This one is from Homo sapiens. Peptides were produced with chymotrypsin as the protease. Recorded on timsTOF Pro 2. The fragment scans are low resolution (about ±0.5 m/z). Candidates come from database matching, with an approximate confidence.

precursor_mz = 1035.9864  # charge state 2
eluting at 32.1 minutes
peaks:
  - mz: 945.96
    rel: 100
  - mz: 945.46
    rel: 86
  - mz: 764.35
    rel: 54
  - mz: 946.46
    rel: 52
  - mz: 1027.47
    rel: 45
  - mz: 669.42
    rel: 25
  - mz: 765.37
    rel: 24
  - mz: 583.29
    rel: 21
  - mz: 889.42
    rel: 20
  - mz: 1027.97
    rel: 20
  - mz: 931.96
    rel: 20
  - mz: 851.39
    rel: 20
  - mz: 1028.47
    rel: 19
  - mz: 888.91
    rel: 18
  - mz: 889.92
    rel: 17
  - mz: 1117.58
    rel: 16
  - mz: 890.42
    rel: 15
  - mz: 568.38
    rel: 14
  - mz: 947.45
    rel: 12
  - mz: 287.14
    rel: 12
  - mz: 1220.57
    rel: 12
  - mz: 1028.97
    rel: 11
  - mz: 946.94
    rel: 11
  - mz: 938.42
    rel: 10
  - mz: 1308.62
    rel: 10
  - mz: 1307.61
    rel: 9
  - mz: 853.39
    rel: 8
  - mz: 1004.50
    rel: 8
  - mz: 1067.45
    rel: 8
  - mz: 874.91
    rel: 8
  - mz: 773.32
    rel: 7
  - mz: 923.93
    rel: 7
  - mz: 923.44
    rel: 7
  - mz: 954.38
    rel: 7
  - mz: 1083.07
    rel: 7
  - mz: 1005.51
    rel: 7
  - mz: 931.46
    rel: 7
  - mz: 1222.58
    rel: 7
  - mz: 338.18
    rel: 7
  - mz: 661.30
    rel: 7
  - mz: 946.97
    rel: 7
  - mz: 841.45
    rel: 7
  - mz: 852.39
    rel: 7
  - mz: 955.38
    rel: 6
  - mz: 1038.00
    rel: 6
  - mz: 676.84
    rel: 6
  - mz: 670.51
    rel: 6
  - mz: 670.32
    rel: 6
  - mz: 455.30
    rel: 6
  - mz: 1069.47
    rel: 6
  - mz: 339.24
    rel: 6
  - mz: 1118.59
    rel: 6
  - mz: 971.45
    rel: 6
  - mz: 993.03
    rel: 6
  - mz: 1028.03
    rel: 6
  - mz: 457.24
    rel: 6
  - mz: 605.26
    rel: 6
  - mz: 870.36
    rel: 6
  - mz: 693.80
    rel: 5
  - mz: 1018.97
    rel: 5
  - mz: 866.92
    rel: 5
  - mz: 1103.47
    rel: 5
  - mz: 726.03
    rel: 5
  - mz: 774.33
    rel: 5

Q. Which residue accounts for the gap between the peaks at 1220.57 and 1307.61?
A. The step is 87.04; serine (S) has residue mass 87.03 and matches it.

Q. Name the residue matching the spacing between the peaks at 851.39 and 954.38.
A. The interval measures 102.99 and matches cysteine (C), residue mass 103.01.

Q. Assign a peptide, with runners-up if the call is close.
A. GLQRITGDYLCSPEENIY
Certainty: very high
Other contenders: none found

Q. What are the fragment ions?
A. {"764.35": "y6", "851.39": "y7", "954.38": "y8", "1067.45": "y9", "455.30": "b4", "568.38": "b5", "669.42": "b6", "841.45": "b8", "1004.50": "b9", "1117.58": "b10", "1220.57": "b11", "1307.61": "b12", "888.91": "b16++", "945.46": "b17++", "1027.47": "parent-H2O++", "1027.97": "parent-NH3++", "670.32": "b6 M+1", "765.37": "y6 M+1", "852.39": "y7 M+1", "1118.59": "b10 M+1"}

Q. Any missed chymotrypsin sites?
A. n = 3; after L2, Y9 and L10.

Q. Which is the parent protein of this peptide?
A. Protein unc-119 homolog A (UNC119, Q13432), residues 67 to 84.